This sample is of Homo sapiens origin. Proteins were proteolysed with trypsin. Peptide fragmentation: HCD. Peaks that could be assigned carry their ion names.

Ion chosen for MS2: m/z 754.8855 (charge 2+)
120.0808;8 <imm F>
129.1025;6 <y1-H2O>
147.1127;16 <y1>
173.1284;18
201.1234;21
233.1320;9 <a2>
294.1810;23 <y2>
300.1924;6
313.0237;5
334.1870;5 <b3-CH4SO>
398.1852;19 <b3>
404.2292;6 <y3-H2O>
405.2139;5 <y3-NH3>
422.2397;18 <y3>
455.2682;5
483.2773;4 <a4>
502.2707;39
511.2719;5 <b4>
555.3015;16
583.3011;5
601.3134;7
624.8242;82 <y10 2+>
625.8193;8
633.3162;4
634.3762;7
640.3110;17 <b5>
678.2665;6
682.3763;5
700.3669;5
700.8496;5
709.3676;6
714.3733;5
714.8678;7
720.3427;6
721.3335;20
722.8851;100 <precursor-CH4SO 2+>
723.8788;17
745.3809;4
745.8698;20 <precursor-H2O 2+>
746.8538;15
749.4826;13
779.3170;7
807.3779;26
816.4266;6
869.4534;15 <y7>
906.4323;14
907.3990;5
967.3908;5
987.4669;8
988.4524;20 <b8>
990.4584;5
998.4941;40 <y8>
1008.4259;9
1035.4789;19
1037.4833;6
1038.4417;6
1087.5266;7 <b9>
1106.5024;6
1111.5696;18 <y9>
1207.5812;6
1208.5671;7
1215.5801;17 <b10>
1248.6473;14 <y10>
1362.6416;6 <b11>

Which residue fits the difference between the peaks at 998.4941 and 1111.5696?
With a residue mass of 113.0841, leucine or isoleucine (L/I) matches the gap of 113.0755.

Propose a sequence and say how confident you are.
M[+15.9949]IHLESNFVQFK - 99%